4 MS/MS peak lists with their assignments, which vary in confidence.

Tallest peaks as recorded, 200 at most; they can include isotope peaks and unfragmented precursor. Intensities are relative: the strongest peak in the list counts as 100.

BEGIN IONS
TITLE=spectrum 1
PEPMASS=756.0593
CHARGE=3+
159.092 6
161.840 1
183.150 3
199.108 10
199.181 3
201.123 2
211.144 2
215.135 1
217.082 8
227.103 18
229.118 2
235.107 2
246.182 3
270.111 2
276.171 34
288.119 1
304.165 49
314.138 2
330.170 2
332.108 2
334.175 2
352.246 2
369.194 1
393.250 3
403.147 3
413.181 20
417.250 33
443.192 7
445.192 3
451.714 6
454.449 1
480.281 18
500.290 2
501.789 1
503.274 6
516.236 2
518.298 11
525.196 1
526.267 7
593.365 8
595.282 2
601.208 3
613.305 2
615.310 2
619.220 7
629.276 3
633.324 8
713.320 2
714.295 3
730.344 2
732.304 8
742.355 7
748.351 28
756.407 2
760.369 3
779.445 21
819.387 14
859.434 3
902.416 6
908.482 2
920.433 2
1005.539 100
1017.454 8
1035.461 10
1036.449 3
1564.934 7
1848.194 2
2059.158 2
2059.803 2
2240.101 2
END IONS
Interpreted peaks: y2 246.182, y3 393.250, y4 480.281, y5 593.365, y6 779.445, y7 908.482, y8 1005.539, y8^2+ 503.274, b2 304.165, b3 417.250, b4 518.298, b5 633.324, b6 748.351, b7 819.387, b8 920.433, b9 1035.461, b4-H2O 500.290, b5-H2O 615.310, b6-H2O 730.344, b8-H2O 902.416, b9-H2O 1017.454, a2 276.171, int(IP-CO) 183.150, int(PE-CO) 199.108, int(LS) 201.123, int(IP) 211.144, int(TD) 217.082, int(PE) 227.103, int(DL) 229.118, int(SF) 235.107, int(DAT) 288.119, int(TDD) 332.108, int(SFV) 334.175, int(TDDA) 403.147, int(PEW) 413.181, int(ITDD) 445.192, int(IPEW) 526.267, int(PEWLSF) 760.369, imm(W) 159.092
Suggested sequence: [Carbamidomethyl]-VFITDDATDLIPEWLSFVK
How sure: likely, 75%

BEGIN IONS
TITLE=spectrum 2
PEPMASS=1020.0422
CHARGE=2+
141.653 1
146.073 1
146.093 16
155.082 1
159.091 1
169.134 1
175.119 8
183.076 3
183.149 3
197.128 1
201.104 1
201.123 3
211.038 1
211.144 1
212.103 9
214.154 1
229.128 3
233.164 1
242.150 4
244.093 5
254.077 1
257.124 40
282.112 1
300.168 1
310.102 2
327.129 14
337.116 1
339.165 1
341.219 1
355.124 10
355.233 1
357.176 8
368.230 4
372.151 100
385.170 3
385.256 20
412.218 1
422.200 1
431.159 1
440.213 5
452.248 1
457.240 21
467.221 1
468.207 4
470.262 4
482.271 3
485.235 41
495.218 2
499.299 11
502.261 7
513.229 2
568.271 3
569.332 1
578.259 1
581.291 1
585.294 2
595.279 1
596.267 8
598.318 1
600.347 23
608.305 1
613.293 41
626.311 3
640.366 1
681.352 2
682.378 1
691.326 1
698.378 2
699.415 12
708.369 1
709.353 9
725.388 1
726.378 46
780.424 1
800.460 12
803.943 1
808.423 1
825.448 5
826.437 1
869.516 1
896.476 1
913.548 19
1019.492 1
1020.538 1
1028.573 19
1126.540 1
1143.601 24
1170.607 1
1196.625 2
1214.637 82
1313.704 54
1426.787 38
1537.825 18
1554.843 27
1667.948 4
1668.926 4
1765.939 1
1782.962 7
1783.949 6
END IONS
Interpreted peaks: y1 175.119, y3 385.256, y4 499.299, y5 600.347, y6 699.415, y7 800.460, y8 913.548, y9 1028.573, y10 1143.601, y11 1214.637, y12 1313.704, y13 1426.787, y14 1554.843, y16 1782.962, b2 257.124, b3 372.151, b4 485.235, b5 613.293, b6 726.378, b7 825.448, b8 896.476, b10 1126.540, y3-NH3 368.230, y4-NH3 482.271, y11-H2O 1196.625, y14-NH3 1537.825, y16-NH3 1765.939, b3-NH3 355.124, b4-H2O 467.221, b4-NH3 468.207, b5-H2O 595.279, b5-NH3 596.267, b6-H2O 708.369, b6-NH3 709.353, b7-NH3 808.423, a2 229.128, a4 457.240, a6 698.378, int(PI-CO) 183.149, int(TV) 201.123, int(PI) 211.144, int(NP) 212.103, int(IQ-CO) 214.154, int(IQ) 242.150, int(QD) 244.093, int(QLV) 341.219, int(IQL) 355.233, int(QDI) 357.176, int(VTNP) 412.218, int(DIQL) 470.262
Suggested sequence: [Carbamidomethyl]-AQDIQLVADDLTVTNPIR
How sure: toss-up, 60%

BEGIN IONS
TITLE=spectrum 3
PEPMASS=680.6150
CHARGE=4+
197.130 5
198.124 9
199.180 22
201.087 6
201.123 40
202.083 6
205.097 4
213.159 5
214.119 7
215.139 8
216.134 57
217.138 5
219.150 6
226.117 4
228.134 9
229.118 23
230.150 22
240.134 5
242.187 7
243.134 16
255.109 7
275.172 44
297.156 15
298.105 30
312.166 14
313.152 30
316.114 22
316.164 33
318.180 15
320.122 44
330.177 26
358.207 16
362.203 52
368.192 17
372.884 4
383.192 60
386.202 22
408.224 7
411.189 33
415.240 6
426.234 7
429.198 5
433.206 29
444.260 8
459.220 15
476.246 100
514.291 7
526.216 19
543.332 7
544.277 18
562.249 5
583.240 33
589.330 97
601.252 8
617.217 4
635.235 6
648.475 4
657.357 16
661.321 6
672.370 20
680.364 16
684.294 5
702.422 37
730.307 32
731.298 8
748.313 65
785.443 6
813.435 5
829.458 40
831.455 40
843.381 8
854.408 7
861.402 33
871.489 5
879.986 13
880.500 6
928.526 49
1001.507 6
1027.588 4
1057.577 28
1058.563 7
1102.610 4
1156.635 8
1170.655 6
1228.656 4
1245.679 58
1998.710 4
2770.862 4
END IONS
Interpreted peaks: y2 275.172, y3 362.203, y4 476.246, y5 589.330, y6 702.422, y7 831.455, y11 1245.679, y17^2+ 879.986, b2 201.087, b3 316.114, b4 429.198, b6 601.252, b7 748.313, b8 861.402, y4-NH3 459.220, y11-NH3 1228.656, b3-H2O 298.105, b4-H2O 411.189, b5-H2O 526.216, b6-H2O 583.240, b7-H2O 730.307, b8-H2O 843.381, parent^4+ 680.364, int(SK-H2O) 198.124, int(SL) 201.123, int(NS) 202.083, int(GF) 205.097, int(LV) 213.159, int(VGG) 214.119, int(EI-CO) 215.139, int(SK) 216.134, int(IN) 228.134, int(DI) 229.118, int(LK) 242.187, int(EI) 243.134, int(NSK-H2O) 312.166, int(PAF) 316.164, int(GFL) 318.180, int(DGF) 320.122, int(NSK) 330.177, int(IDGF) 433.206, int(KPAF) 444.260, int(PAFVE) 544.277, int(PAFVEI) 657.357, int(SK) isotope 217.138
Suggested sequence: EADIDGFLVGGASLKPAFVEIINSKQ at M+1
How sure: near certain, 99%
Elemental formula: C123H196N30O39
Calculated mass: 2717.4276 Da
Source protein: Triosephosphate isomerase (BJF96_g1677, A0A2J8EY50)
Organism: Verticillium dahliae

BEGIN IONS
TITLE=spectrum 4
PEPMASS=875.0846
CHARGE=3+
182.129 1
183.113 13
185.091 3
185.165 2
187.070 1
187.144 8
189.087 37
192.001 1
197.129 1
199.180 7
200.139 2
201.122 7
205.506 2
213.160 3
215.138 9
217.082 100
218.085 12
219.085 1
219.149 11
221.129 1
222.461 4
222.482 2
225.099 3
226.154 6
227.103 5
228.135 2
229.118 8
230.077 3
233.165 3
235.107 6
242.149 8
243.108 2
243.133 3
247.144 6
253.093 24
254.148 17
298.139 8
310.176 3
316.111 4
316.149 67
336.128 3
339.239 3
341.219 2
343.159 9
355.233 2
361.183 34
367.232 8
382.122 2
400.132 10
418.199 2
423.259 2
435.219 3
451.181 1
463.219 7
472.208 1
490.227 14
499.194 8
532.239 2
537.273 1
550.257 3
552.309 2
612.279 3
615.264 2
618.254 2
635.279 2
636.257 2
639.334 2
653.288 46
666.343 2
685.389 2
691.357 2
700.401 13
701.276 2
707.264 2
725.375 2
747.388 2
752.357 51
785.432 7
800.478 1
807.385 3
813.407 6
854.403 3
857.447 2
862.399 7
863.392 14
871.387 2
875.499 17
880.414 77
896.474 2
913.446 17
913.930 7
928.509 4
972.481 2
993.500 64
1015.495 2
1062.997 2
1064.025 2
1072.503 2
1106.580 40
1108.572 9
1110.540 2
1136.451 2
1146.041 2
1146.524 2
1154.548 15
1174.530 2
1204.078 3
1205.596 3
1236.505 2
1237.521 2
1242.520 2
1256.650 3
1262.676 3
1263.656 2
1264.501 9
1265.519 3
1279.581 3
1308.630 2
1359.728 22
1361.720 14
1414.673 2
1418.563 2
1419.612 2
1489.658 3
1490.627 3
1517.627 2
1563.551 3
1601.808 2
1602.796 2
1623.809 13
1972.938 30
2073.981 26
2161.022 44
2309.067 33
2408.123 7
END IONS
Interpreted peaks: y3 361.183, y4 490.227, y5 653.288, y6 752.357, y7 880.414, y8 993.500, y9 1106.580, y11 1262.676, y12 1359.728, y16^2+ 913.446, y17 1972.938, y18 2073.981, y19 2161.022, y20^2+ 1154.548, y21^2+ 1204.078, b2 217.082, b3 316.149, b4 463.219, b5 550.257, b10 1136.451, b11 1264.501, y5-H2O 635.279, y5-NH3 636.257, y7-H2O 862.399, y7-NH3 863.392, y19-NH3^2+ 1072.503, y20-NH3^2+ 1146.041, b3-H2O 298.139, b5-H2O 532.239, a2 189.087, int(VL-CO) 185.165, int(EG) 187.070, int(QV-CO) 200.139, int(EV-CO) 201.122, int(VL) 213.160, int(VF-CO) 219.149, int(QV) 228.135, int(EV) 229.118, int(FS) 235.107, int(IQ) 242.149, int(NQ) 243.108, int(VF) 247.144, int(PGV) 254.148, int(EGE) 316.111, int(IQV) 341.219, int(LIQ) 355.233, int(PGVL) 367.232, b2 isotope 218.085
Suggested sequence: SEVFSTFSDNQPGVLIQVYEGER + a sodium ion in place of a proton (+21.982 Da) (site open)
How sure: very likely, 90%
Source protein: Hsp70-like protein (BJF96_g302, A0A2J8E5I6)
Organism: Verticillium dahliae

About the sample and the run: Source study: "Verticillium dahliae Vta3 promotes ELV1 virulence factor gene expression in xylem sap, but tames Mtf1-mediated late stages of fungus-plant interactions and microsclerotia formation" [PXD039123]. The sample is from Verticillium dahliae JR2. The sample: strain: JR2; material: mycelium; medium: potato dextrose medium; time: 5 days growth; extract: GFP-Trap pull-down eluate. Digest: trypsin. The instrument was Q Exactive HF. Where isotope peaks gave a fragment's charge, it was converted to its singly charged m/z.